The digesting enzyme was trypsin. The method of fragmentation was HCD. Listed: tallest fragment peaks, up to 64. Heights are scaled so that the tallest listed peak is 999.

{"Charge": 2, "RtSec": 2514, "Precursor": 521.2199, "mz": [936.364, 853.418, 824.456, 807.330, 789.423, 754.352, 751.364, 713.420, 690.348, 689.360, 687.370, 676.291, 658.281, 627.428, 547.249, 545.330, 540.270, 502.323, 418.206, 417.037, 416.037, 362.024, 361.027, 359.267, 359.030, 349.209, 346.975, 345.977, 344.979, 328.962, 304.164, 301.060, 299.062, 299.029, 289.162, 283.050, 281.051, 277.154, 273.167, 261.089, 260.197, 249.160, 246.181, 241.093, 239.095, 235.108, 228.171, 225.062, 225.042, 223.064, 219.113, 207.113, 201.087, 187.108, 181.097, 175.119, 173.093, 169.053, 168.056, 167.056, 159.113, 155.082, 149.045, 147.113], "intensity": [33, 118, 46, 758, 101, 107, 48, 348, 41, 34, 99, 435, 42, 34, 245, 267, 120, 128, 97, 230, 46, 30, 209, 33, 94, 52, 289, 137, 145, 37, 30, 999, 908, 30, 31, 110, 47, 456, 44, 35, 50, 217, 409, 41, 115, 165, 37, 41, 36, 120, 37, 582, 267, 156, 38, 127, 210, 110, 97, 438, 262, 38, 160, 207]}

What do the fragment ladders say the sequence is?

The precursor ion (m/z 521.2199, charge 2+) has a neutral mass of 1040.425 Da.

Start at 19.018 (water plus a proton) and follow the y series from the C-terminus:
y1 175.119: +156.101 = R
y2 304.164: +129.045 = E
y3 418.206: +114.042 = N
y4 547.249: +129.043 = E
y5 676.291: +129.042 = E
y6 807.330: +131.039 = M
Intact peptide (MH+) less the final y ion: 234.10 = perhaps A + Y, or F + S, or H + P (order unknown)

Combined: {234.10}MEENER. These steps give only the mass of each gap.

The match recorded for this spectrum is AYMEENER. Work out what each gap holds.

AY weighs 234.100, for the gap of 234.10.
Total: 1040.423 Da calculated, 1040.425 Da from the precursor.

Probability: 99%
Fragment matches:
m/z 175.119: y1
m/z 304.164: y2
m/z 418.206: y3
m/z 547.249: y4
m/z 676.291: y5
m/z 807.330: y6
m/z 235.108: b2
m/z 658.281: y5-H2O
m/z 207.113: a2